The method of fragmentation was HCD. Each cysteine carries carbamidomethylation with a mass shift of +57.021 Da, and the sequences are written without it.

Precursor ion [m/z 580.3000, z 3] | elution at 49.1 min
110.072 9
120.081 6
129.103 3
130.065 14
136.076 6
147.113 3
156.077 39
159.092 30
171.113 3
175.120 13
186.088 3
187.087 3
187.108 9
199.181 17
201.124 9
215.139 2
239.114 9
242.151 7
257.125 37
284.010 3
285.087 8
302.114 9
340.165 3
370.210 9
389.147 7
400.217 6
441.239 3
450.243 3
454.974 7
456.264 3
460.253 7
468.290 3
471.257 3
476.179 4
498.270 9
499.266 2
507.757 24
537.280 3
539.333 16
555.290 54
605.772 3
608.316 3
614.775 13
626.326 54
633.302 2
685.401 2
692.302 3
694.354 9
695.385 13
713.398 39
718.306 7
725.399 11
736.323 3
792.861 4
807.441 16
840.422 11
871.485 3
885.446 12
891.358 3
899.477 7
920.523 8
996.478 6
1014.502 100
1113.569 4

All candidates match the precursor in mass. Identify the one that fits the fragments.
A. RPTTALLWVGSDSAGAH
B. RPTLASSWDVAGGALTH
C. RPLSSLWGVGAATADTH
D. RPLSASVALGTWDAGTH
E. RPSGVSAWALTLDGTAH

Option: B; peptide: RPTLASSWDVAGGALTH. Per candidate, the matched b and y ions number 2 for A, 17 for B, 2 for C, 2 for D and 1 for E.

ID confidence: confident, 99%
Ions assigned:
  110.07 Imm-H
  156.08 y1
  159.09 Imm-W
  171.11 VA internal
  186.09 AGG internal
  215.14 TL internal
  239.11 y2-18
  242.15 GAL internal
  257.13 y2
  302.11 WD internal
  370.21 y3
  389.15 SWD internal
  441.24 y4
  450.24 b8^2
  468.29 b4
  476.18 SSWD internal
  498.27 y5
  507.76 b9^2
  537.28 y6-18
  539.33 b5
  555.29 y6
  608.32 y7-18
  626.33 y7
  685.40 a7
  695.39 b7-18
  713.40 b7
  725.40 y8
  840.42 y9
  871.49 a8
  899.48 b8
  996.48 b9-18
  1014.50 b9
  1113.57 b10